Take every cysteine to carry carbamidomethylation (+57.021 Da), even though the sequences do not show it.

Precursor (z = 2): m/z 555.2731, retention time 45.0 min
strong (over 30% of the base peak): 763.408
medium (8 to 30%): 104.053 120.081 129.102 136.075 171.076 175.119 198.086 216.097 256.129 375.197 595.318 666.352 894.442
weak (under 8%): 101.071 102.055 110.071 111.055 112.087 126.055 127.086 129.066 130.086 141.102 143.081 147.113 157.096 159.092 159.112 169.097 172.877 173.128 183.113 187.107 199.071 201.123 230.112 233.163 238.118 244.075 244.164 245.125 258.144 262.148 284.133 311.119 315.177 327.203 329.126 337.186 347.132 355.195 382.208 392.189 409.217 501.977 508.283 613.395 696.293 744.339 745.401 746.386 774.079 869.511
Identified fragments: 175.119 = y1 +R, 262.148 = y2 +S, 409.217 = y3 +F, 508.283 = y4 +V, 595.318 = y5 +S, 666.352 = y6 +A, 763.408 = y7 +P, 382.208 = y7^2, 894.442 = y8 +M, 216.097 = b2 +NT, 347.132 = b3 +M, 245.125 = y2-NH3, 392.189 = y3-NH3, 745.401 = y7-H2O, 746.386 = y7-NH3, 198.086 = b2-H2O, 199.071 = b2-NH3, 329.126 = b3-H2O, 141.102 = internal-PA-CO, 159.112 = internal-SV-CO, 169.097 = internal-PA, 187.107 = internal-SV, 238.118 = internal-PAS-H2O, 256.129 = internal-PAS, 258.144 = internal-ASV, 355.195 = internal-PASV, 104.053 = imm(M), 112.087 = imm(R-NH3), 120.081 = imm(F)
ID: NTMPASVFSR
Posterior probability: 99%
Mods: none
Molecular formula: C47H76N14O15S
Share of listed intensity explained: 70%
Backbone bonds with an ion: 8 of 9
From protein: tyrosine ammonia-lyase (HMPREF9195_00718, A0AA87TFD7)
Measured neutral mass: 1108.532 Da
Order not shown by the fragments: N1-T2

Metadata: The sample: material: cell pellet. The sample was digested using trypsin. Instrument = Q Exactive.